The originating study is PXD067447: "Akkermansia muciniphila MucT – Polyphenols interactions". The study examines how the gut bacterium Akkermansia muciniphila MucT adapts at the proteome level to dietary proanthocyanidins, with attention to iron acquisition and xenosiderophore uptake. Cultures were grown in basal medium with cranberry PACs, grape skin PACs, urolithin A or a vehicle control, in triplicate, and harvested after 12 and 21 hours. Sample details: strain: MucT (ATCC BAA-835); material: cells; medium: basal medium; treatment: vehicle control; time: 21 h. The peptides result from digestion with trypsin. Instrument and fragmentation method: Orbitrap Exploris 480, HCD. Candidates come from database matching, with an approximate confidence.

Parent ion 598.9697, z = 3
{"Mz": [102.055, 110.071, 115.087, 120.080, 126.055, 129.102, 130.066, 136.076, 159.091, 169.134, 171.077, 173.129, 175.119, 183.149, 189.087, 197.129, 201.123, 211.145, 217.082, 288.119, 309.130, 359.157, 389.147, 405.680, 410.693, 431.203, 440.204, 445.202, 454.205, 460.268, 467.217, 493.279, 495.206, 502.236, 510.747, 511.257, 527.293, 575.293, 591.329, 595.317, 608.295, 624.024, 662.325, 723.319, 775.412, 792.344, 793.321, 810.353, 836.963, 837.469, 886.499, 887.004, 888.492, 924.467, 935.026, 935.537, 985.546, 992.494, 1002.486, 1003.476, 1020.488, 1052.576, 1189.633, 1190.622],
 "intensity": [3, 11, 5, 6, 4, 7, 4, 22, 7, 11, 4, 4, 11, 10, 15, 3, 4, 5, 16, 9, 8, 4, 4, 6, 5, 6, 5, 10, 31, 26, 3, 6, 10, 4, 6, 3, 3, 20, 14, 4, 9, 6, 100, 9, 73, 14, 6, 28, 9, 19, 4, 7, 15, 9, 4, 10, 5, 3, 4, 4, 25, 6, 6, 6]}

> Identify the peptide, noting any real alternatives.
GNHWLDSPLISDWVR - 0.99

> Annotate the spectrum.
ion	m/z
imm. H	110.071
imm. W	159.091
internal IS-CO	173.129
y_1	175.119
internal PL-CO	183.149
internal IS	201.123
internal PL	211.145
b_3	309.130
internal SDW	389.147
b_7²⁺	405.680
b_8-H2O²⁺	445.202
b_8²⁺	454.205
y_3	460.268
a_4	467.217
y_8²⁺	493.279
b_4	495.206
b_9-NH3²⁺	502.236
b_9²⁺	510.747
y_4	575.293
b_5	608.295
y_5	662.325
b_6	723.319
y_6	775.412
b_7-H2O	792.344
b_7-NH3	793.321
b_7	810.353
y_7	888.492
y_8	985.546
a_9	992.494
b_9-H2O	1002.486
b_9	1020.488

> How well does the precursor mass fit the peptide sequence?
With a calculated m/z of 598.9689, the error comes to +1.3 ppm.

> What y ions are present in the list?
y1, y3, y4, y5, y6, y7 and y8.